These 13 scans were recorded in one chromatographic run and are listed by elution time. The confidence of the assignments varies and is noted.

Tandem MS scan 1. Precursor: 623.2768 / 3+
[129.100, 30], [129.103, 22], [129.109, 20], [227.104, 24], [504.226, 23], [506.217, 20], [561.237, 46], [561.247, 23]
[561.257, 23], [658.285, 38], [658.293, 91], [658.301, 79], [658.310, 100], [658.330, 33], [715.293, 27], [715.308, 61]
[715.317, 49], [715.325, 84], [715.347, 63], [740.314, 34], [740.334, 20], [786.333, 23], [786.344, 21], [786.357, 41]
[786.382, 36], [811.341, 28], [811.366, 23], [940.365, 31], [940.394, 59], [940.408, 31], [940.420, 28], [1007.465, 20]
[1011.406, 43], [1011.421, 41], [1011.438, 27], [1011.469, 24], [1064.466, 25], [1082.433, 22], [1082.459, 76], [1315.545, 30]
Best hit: SPEPEAEAEAAAGPGPCER, probability 99%
Explained peaks:
504.226	y4
561.247	y5
658.301	y6
715.317	y7
740.314	b7
786.357	y8
811.341	b8
940.394	b9
1011.421	b10
1064.466	b11-18
1082.459	b11

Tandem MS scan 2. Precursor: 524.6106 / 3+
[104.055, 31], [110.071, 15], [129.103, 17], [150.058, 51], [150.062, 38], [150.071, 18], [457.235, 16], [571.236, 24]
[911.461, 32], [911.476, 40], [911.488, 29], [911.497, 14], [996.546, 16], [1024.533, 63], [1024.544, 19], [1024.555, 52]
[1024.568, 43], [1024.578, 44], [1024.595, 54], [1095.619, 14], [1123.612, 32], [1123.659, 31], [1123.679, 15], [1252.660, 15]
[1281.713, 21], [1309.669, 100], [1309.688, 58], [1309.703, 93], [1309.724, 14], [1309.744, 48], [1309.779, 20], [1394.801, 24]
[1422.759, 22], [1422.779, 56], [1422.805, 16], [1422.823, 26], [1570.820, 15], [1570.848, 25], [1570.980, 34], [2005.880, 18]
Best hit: KVIHDNFGIVEGLM, probability 90%
Explained peaks:
104.055	Imm-M
110.071	Imm-H
150.058	y1
911.476	b8
1024.555	b9
1095.619	a10
1123.612	b10
1252.660	b11
1309.688	b12
1422.779	b13

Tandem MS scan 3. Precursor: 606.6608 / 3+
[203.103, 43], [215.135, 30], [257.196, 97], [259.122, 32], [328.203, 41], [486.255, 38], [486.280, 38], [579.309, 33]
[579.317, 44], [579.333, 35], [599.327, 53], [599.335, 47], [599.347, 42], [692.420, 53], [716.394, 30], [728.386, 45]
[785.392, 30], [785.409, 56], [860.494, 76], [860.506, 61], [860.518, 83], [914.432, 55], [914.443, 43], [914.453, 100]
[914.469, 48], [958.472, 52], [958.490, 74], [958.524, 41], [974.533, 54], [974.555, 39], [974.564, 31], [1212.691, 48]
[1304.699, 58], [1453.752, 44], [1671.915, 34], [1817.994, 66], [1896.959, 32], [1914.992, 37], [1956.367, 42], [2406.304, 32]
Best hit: PRLYWQGGPALGRSFL, probability 90%
Explained peaks:
579.317	y5
692.420	y6
716.394	b5
860.494	y8
958.490	b8
974.533	y10
1817.994	precursor

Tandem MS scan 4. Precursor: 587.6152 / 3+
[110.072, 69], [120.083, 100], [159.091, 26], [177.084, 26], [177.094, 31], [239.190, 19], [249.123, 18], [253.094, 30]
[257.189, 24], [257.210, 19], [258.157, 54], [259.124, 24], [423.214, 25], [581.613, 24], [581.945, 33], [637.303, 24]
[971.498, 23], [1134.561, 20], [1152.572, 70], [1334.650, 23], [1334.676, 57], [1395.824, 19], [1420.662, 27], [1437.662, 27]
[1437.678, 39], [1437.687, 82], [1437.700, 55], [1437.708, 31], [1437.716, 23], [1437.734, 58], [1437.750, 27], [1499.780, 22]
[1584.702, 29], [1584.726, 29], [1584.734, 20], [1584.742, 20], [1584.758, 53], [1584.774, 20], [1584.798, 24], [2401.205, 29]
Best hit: WVHDVLGRNWACFTG, probability 90%
Explained peaks:
110.072	Imm-H
120.083	Imm-F
159.091	Imm-W
177.084	y2
249.123	int FT
253.094	int HD
258.157	a2
423.214	b3
581.613	precursor-18^3
581.945	precursor-17^3
637.303	b5
1334.676	b11
1420.662	b12-17
1437.687	b12
1584.758	b13

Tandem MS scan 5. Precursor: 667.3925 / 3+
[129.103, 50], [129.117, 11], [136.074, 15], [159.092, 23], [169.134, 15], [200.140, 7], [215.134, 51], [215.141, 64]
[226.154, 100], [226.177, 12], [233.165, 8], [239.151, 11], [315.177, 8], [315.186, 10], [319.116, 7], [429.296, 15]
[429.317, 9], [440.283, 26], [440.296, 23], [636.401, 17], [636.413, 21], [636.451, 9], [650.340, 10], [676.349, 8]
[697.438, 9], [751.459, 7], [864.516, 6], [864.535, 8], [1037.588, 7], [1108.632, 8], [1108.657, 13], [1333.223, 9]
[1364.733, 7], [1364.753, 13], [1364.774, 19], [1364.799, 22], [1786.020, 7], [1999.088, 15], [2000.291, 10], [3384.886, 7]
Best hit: (pyro)-QEWKIKLQVLDPVPKPV, probability 90%
Explained peaks:
159.092	Imm-W
215.141	y2
440.283	y4
636.413	y6
650.340	b5-18
751.459	y7
864.516	y8
1037.588	b8
1364.753	b11
1786.020	b15

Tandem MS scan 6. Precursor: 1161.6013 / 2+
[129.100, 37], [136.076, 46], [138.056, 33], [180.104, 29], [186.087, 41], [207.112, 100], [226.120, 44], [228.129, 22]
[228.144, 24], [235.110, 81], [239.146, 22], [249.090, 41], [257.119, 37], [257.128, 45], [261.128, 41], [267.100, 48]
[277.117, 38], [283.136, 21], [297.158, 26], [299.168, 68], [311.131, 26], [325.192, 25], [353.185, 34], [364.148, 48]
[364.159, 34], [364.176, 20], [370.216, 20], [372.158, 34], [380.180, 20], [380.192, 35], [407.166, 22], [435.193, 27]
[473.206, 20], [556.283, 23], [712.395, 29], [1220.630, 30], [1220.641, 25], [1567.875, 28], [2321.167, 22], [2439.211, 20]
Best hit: SFEAQGALANIAVDKANLEIM(ox)T, probability 90%
Explained peaks:
207.112	a2
235.110	b2
249.090	y2-18
257.128	int AQG
267.100	y2
299.168	int LAN
364.148	b3
380.180	y3
435.193	b4
1220.630	y11
1567.875	y15-64

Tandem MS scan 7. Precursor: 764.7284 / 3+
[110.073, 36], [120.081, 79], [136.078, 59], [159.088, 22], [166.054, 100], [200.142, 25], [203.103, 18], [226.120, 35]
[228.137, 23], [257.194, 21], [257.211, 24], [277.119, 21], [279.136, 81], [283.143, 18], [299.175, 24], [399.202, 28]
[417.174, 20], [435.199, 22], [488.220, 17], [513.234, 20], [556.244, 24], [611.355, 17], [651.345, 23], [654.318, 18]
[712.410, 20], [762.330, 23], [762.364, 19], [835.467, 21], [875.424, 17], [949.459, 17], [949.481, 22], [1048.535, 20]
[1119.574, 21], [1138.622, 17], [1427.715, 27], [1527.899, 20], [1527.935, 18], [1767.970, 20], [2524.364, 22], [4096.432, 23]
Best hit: ASFEAQGALANIAVDKANLEIM(ox), probability 90%
Explained peaks:
120.081	Imm-F
166.054	y1
279.136	y2
299.175	int LAN
417.174	b4-18
435.199	b4
488.220	b5-18
762.330	b8
875.424	b9
949.459	y8
1048.535	y9
1119.574	y10

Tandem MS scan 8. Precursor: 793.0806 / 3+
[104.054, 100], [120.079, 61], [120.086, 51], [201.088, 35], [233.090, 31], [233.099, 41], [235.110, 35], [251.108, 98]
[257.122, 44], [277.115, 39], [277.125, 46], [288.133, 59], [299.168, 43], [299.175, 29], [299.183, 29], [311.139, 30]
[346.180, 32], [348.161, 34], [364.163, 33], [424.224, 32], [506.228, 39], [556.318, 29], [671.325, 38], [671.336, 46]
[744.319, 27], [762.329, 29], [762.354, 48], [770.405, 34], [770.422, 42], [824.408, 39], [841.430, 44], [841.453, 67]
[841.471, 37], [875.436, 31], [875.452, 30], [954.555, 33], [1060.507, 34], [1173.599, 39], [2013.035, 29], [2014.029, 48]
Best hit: ASFEAQGALANIAVDKANLEIMT, probability 90%
Explained peaks:
104.054	Imm-M
120.079	Imm-F
233.099	y2-18
251.108	y2
257.122	int AQG
288.133	b3-18
299.175	int LAN
346.180	y3-18
348.161	int FEA
506.228	b5
744.319	b8-18
762.354	b8
875.436	b9
1060.507	b11
1173.599	b12
2014.029	b20

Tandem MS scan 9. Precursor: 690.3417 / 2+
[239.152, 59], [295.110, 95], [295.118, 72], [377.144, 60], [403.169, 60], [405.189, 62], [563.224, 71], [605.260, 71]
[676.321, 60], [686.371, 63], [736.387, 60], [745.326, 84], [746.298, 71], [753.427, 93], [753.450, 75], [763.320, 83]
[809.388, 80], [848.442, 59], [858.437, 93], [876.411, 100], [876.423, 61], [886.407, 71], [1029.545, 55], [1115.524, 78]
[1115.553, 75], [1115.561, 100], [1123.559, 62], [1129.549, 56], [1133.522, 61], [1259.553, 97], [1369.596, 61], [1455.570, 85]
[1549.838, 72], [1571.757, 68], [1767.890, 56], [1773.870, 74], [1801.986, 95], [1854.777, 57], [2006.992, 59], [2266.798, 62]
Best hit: LDDNFASIVTGVE, probability 90%
Explained peaks:
377.144	int DNF
405.189	y4
605.260	b5
686.371	y7-18
745.326	b7-18
746.298	b7-17
763.320	b7
876.411	b8
1115.524	b11-18
1133.522	b11

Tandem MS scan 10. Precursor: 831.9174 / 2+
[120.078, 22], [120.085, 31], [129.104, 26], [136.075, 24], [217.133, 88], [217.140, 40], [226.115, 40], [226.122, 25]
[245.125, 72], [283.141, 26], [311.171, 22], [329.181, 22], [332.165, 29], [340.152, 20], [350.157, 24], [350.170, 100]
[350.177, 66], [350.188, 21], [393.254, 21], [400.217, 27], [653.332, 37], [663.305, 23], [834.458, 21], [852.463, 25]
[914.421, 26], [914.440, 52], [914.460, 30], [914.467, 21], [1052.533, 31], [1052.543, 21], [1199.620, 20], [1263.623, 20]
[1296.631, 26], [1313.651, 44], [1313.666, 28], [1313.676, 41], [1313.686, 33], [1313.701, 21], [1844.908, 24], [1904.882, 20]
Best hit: LTNAPQGGLAEFNPFS, probability 90%
Explained peaks:
120.078	Imm-F
283.141	int NAP
311.171	b3-18
329.181	b3
332.165	y3-18
350.170	y3
400.217	b4
834.458	b9-18
852.463	b9
1052.533	b11
1199.620	b12
1263.623	y12
1296.631	b13-17
1313.651	b13

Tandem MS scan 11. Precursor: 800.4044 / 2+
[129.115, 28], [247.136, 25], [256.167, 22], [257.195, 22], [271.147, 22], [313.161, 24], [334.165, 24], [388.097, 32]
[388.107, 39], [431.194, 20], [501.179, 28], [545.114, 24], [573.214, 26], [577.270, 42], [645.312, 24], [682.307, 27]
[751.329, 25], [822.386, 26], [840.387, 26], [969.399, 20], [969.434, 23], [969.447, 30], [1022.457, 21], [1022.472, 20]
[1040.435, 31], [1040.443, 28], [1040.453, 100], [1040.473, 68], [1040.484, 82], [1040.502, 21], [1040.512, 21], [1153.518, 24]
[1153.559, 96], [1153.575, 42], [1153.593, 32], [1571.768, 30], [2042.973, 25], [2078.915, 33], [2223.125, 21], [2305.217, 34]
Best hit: SPGPASAGGSAEALLSDL, probability 90%
Explained peaks:
247.136	y2
334.165	y3
682.307	b9
751.329	b10-18
822.386	b11-18
840.387	b11
969.434	b12
1022.457	b13-18
1040.473	b13
1153.559	b14

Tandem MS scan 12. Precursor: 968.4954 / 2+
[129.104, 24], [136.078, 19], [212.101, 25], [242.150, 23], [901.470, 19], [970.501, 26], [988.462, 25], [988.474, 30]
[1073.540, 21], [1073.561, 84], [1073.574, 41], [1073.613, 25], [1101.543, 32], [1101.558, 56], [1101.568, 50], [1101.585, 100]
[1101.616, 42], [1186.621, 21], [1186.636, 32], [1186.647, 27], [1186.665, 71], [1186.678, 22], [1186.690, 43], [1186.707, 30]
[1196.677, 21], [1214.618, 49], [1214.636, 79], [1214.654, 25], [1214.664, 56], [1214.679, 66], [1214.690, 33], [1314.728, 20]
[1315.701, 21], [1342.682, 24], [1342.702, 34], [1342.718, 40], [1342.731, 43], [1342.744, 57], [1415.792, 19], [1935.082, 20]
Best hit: GPQLRDFSSIIQTCSGNI, probability 90%
Explained peaks:
901.470	b8
988.474	b9
1073.574	a10
1101.568	b10
1186.665	a11
1214.654	b11
1314.728	a12
1342.718	b12

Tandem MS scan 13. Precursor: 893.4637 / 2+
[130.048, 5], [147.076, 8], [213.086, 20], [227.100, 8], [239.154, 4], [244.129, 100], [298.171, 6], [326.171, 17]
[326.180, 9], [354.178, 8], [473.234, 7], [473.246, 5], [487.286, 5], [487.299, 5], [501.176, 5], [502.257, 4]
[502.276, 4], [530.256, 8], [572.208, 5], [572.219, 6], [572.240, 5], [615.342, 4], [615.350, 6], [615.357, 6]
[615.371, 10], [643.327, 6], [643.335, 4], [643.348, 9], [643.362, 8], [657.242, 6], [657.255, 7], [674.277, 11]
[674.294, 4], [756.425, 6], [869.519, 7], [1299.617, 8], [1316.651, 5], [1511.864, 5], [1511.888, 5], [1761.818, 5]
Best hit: PDIFGITNESNQPQIL, probability 65%; alternatively LIPDIFGITNESNQPQ, probability 25%
Another sequence also explains some of the peaks.
Explained peaks under the best match:
213.086	b2
298.171	a3
326.171	b3
354.178	int QPQ
473.234	b4
502.257	a5
530.256	b5
615.350	a6
643.348	b6
1299.617	b12-17
1316.651	b12

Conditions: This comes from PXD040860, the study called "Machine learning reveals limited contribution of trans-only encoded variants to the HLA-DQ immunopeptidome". The sample was prepared from Homo sapiens. The peptides were not produced by a protease digestion step. Spectra from TripleTOF 5600.